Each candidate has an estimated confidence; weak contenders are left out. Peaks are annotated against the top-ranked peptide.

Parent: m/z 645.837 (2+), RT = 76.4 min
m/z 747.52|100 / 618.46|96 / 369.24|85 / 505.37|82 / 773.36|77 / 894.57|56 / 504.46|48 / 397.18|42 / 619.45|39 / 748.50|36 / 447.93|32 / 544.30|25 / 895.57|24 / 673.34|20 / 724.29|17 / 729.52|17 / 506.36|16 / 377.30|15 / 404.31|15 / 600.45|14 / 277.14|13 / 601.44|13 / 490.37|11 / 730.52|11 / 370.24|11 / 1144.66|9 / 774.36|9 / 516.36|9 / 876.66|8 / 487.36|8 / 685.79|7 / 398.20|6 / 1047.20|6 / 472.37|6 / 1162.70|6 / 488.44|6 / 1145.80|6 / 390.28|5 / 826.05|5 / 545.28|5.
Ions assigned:
404.31	y3
505.37	y4
618.46	y5
747.52	y6
894.57	y7
447.93	y7++
504.46	y8++
397.18	b4
544.30	b5
673.34	b6
1144.66	b10
487.36	y4-H2O
600.45	y5-H2O
729.52	y6-H2O
1162.70	y10-NH3
369.24	a4
398.20	b4 isotope
506.36	y4 isotope
545.28	b5 isotope
619.45	y5 isotope
748.50	y6 isotope
895.57	y7 isotope
1145.80	b10 isotope
Peptide call: [Gln->pyro-Glu]-QGDIFELTTRK (confidence 99%)
Molecular formula: C57H91N15O19 | Monoisotopic mass: 1289.6616 Da | Explained intensity: 77% | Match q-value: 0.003 | From protein: Small ribosomal subunit protein uS4 (rpsD, Q5ZZW4) | Residues: 137-147 | Protein's organism: Mesomycoplasma hyopneumoniae | Observed mass: 1289.659 Da | Order taken from the database: Q1-D3, T9-R10

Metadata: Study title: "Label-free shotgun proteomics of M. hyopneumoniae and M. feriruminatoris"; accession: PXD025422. The study covers Mesomycoplasma hyopneumoniae 232 and Mycoplasma feriruminatoris. Experimental condition: strain: 232; material: cells; medium: Hayflick medium without glucose with 0.5% sodium pyruvate; time: 48 h growth. Digestion protease: trypsin. Fragmentation: CID; instrument: LTQ Orbitrap Velos. Fragment tolerance: 0.5 m/z.